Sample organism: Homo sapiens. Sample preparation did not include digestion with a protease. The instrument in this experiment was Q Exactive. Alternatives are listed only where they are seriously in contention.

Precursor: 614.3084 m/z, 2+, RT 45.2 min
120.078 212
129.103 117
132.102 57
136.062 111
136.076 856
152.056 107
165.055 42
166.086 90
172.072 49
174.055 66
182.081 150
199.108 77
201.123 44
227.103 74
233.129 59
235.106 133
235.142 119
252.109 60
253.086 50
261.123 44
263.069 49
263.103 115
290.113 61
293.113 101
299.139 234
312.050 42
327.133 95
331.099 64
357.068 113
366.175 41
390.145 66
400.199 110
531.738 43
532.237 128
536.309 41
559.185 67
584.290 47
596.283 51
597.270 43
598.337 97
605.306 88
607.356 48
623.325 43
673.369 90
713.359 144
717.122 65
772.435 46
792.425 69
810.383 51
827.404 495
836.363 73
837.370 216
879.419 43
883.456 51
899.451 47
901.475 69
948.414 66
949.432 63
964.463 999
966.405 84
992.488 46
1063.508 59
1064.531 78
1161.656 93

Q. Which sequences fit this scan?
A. {"YYEVHKELF": "99%"}

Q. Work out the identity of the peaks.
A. y1 (166.086) | y4 (536.309) | y5 (673.369) | y6 (772.435) | y7 (901.475) | y8 (1064.531) | b2 (327.133) | b7 (949.432) | y7-H2O (883.456) | a2 (299.139) | parent-H2O++ (605.306) | internal EVH (366.175) | Imm-Y (136.076)

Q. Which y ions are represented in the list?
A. y1, y4, y5, y6, y7 and y8.